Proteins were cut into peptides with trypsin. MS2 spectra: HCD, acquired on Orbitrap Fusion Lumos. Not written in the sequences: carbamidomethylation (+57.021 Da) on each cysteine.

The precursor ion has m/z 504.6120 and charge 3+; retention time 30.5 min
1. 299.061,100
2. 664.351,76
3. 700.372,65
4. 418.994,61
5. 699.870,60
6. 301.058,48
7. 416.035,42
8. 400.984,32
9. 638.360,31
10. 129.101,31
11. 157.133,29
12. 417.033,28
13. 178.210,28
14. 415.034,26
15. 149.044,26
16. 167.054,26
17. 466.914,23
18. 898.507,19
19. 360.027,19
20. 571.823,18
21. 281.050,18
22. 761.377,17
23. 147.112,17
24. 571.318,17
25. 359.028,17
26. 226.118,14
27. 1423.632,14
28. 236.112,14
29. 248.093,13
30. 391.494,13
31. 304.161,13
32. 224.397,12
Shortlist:
1. LAGEDKFISKFTR: 0.99
Mods: none; Monoisotopic mass: 1510.8144 Da; Precursor error: -0.1 ppm; Explained intensity: 37%; Bond coverage: 6 of 12; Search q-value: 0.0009; Precursor neutral mass: 1510.814 Da
Identified fragments:
- a2, 157.133
- y12^3, 466.914
- y9^2, 571.318
- y9^2 M+1, 571.823
- y5, 638.360
- y11^2, 664.351
- y12^2, 699.870
- y12^2 M+1, 700.372
- b7, 761.377
- y7, 898.507